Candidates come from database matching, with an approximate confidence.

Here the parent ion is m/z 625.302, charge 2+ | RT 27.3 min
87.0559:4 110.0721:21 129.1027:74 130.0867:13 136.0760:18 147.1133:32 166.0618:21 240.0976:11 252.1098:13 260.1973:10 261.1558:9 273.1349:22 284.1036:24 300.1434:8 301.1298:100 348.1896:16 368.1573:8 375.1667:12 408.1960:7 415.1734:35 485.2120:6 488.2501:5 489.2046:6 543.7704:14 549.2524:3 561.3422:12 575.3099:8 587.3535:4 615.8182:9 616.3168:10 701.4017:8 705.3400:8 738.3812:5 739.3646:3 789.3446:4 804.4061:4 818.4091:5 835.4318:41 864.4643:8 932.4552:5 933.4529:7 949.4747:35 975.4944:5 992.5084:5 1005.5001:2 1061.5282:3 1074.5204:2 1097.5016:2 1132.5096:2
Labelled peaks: b2 = 301.1298, y1-H2O = 129.1027, y7 = 835.4318, b3 = 415.1734, y8 = 949.4747, y1 = 147.1133, a2 = 273.1349, Imm-H = 110.0721, Imm-Y = 136.0760, y3 = 348.1896, y9++ = 543.7704, internal HN = 252.1098, y1-NH3 = 130.0867, internal NPY = 375.1667, y2 = 261.1558, y5 = 575.3099, internal PYNI = 488.2501, y8-NH3 = 932.4552, y6 = 738.3812, y7-NH3 = 818.4091, Imm-N = 87.0559
Candidates, best first:
1) YHNPYNISNK, secure, 99%
Molecular formula: C56H80N16O17 | Share of listed intensity explained: 71% | Bonds covered: 8 of 9 | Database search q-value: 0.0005 | Protein: Cytoadherence linked asexual protein 9 (PF3D7_0935800, Q8I2G2) | Taxon: Plasmodium falciparum | Observed mass: 1248.589 Da | Order not fixed by the main ion series: N6-I7

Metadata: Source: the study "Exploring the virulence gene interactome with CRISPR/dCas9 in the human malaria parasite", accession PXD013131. The sample derives from Plasmodium falciparum 3D7. Sample conditions: strain: 3D7. Protein digestion was performed with trypsin. Fragment spectra were generated by HCD and measured on Q Exactive HF-X.